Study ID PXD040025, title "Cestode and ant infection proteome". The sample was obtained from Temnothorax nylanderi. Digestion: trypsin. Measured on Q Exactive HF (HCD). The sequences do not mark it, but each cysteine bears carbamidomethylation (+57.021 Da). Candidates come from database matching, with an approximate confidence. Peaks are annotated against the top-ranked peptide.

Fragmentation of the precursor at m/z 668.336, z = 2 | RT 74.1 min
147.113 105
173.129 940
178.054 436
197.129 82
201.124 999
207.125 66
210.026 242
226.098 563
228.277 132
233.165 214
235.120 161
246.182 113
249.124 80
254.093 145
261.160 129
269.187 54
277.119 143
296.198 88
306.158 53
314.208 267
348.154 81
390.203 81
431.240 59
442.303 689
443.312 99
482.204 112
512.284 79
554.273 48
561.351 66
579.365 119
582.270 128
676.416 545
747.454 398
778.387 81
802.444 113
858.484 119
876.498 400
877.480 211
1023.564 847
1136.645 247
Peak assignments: y7 = 802.444 | y10^2 +GTM[Oxidation] = 554.273 | a2 = 201.124
Match: DLGTM[Oxidation]SLQDAIR (confidence 60%)
Likely interfering peptide: SLIFEAPHPVVK (2+), giving y1 = 147.113 | y2 = 246.182 | b3 = 314.208 | y4 = 442.303 | y5 = 579.365 | y6 = 676.416 | y7 = 747.454 | y8 = 876.498 | y9 = 1023.564 | y10 = 1136.645